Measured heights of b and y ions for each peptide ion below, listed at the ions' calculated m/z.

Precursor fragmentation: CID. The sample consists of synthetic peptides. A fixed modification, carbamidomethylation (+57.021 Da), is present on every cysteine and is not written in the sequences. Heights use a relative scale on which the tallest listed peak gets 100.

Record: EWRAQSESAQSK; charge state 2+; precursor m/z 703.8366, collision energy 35
234.145  5 "y2"
362.203  2 "y3"
433.241  2 "y4"
444.204  1 "b7^2"
472.230  3 "b3"
520.273  13 "y5"
543.267  2 "b4"
546.276  2 "y10^2"
587.268  1 "b10^2"
630.784  8 "b11^2"
639.315  100 "y11^2"
649.315  3 "y6"
671.326  23 "b5"
736.347  6 "y7"
758.358  4 "b6"
887.401  14 "b7"
935.443  7 "y9"
974.433  6 "b8"
1045.470  10 "b9"
1173.528  16 "b10"
1260.560  9 "b11"

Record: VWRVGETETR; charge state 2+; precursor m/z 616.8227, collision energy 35
175.119  8 "y1"
276.167  33 "y2"
286.155  13 "b2"
299.677  7 "b5^2"
364.198  2 "b6^2"
396.198  1 "y7^2"
405.209  5 "y3"
414.722  6 "b7^2"
442.256  28 "b3"
474.249  11 "y8^2"
479.243  4 "b8^2"
506.257  42 "y4"
529.767  9 "b9^2"
541.325  19 "b4"
567.289  8 "y9^2"
598.346  100 "b5"
635.299  3 "y5"
692.321  30 "y6"
727.389  40 "b6"
791.389  48 "y7"
828.436  8 "b7"
947.490  1 "y8"
957.479  63 "b8"
1058.526  35 "b9"

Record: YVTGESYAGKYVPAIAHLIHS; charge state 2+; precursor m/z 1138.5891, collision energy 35
356.193  2 "y3"
364.187  1 "b3"
469.277  2 "y4"
550.251  2 "b5"
606.336  8 "y5"
610.285  1 "b11^2"
637.283  5 "b6"
659.819  3 "b12^2"
677.373  15 "y6"
743.864  2 "b14^2"
790.457  6 "y7"
800.346  9 "b7"
820.451  1 "y15^2"
835.925  3 "b16^2"
861.494  3 "y8"
863.967  7 "y16^2"
871.383  7 "b8"
904.454  26 "b17^2"
928.405  9 "b9"
956.999  9 "y18^2"
958.547  88 "y9"
960.996  24 "b18^2"
1007.523  20 "y19^2"
1017.538  55 "b19^2"
1056.500  15 "b10"
1057.615  32 "y10"
1086.068  100 "b20^2"
1219.563  17 "b11"
1220.679  44 "y11"
1318.631  59 "b12"
1348.774  7 "y12"
1405.795  22 "y13"
1415.684  2 "b13"
1476.832  15 "y14"
1486.721  3 "b14"
1599.805  14 "b15"
1639.896  5 "y15"
1670.842  10 "b16"
1726.927  4 "y16"
1807.901  5 "b17"
1920.985  8 "b18"

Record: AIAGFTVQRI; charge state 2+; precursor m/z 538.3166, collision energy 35
185.128  13 "b2"
256.166  9 "b3"
288.203  16 "y2"
313.187  5 "b4"
382.227  3 "y6^2"
416.262  32 "y3"
446.256  44 "y8^2"
460.255  18 "b5"
472.769  100 "b9^2"
502.798  3 "y9^2"
515.330  31 "y4"
561.303  9 "b6"
616.378  55 "y5"
660.372  9 "b7"
763.446  18 "y6"
788.430  10 "b8"
820.468  34 "y7"
891.505  57 "y8"
944.531  3 "b9"

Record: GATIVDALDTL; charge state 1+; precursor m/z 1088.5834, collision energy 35
442.266  3 "b5"
557.293  2 "b6"
628.330  11 "b7"
647.325  4 "y6"
741.414  27 "b8"
746.393  4 "y7"
856.441  23 "b9"
859.477  2 "y8"
957.489  100 "b10"
960.525  2 "y9"

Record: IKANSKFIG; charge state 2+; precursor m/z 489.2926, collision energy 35
189.123  7 "y2"
242.186  23 "b2"
313.223  6 "b3"
336.192  3 "y3"
368.703  3 "y7^2"
395.235  10 "b7^2"
427.266  4 "b4"
432.751  63 "y8^2"
451.777  84 "b8^2"
464.287  4 "y4"
514.298  3 "b5"
551.319  7 "y5"
642.393  18 "b6"
665.362  13 "y6"
736.399  100 "y7"
789.462  16 "b7"
864.494  2 "y8"

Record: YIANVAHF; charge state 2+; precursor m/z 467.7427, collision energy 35
166.086  2 "y1"
277.155  30 "b2"
303.145  4 "y2"
348.192  4 "b3"
374.182  9 "y3"
385.203  3 "b7^2"
473.251  1 "y4"
561.303  4 "b5"
587.294  8 "y5"
658.331  100 "y6"
769.399  2 "b7"
771.415  2 "y7"

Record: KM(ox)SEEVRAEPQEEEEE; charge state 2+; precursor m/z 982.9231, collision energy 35
492.212  2 "b4"
535.188  3 "y4"
621.255  6 "b5"
623.265  2 "y10^2"
651.311  4 "b11^2"
664.231  3 "y5"
715.833  13 "b12^2"
720.323  5 "b6"
737.321  1 "y12^2"
780.354  26 "b13^2"
792.289  3 "y6"
801.842  4 "y13^2"
844.875  48 "b14^2"
876.424  5 "b7"
889.342  100 "y7"
909.397  76 "b15^2"
918.876  21 "y15^2"
947.461  8 "b8"
1018.385  3 "y8"
1076.504  80 "b9"
1089.422  4 "y9"
1173.557  5 "b10"
1245.523  15 "y10"
1301.615  8 "b11"
1344.591  21 "y11"
1430.658  9 "b12"
1473.634  9 "y12"
1559.701  3 "b13"
1602.677  3 "y13"
1689.709  14 "y14"
1836.744  5 "y15"

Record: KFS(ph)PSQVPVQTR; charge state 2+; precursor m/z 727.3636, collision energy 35
276.167  12 "y2"
404.225  3 "y3"
443.169  5 "b3"
503.294  2 "y4"
506.283  5 "y9^2"
589.782  2 "y10^2"
600.346  81 "y5"
627.254  3 "b5"
640.308  2 "b11^2"
663.316  13 "y11^2"
699.415  35 "y6"
755.312  5 "b6"
827.473  9 "y7"
854.381  27 "b7"
914.505  2 "y8"
951.434  1 "b8"
1011.558  100 "y9"
1050.502  2 "b9"
1178.557  6 "y10"

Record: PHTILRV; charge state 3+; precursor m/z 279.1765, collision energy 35
118.086  2 "y1"
168.587  4 "b3^2"
194.139  6 "y3^2"
225.129  9 "b4^2"
235.119  16 "b2"
250.681  4 "y4^2"
274.187  14 "y2"
301.205  4 "y5^2"
336.167  7 "b3"
359.722  10 "b6^2"
369.735  1 "y6^2"
387.271  100 "y3"
449.251  4 "b4"

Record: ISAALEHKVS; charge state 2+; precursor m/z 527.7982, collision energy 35
201.123  6 "b2"
205.118  4 "y2"
272.160  3 "b3"
333.213  6 "y3"
343.198  10 "b4"
356.703  3 "y6^2"
392.222  4 "y7^2"
425.743  18 "b8^2"
427.740  31 "y8^2"
456.282  11 "b5"
470.272  14 "y4"
471.256  35 "y9^2"
475.277  100 "b9^2"
585.324  3 "b6"
599.315  13 "y5"
712.399  15 "y6"
722.383  8 "b7"
783.436  10 "y7"
850.478  21 "b8"
854.473  14 "y8"
941.505  6 "y9"

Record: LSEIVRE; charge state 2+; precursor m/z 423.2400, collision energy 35
148.060  6 "y1"
201.123  38 "b2"
304.162  25 "y2"
323.182  4 "y5^2"
330.166  16 "b3"
349.713  18 "b6^2"
366.698  4 "y6^2"
403.230  45 "y3"
443.250  16 "b4"
516.314  39 "y4"
542.318  7 "b5"
645.357  100 "y5"
698.420  16 "b6"
732.389  24 "y6"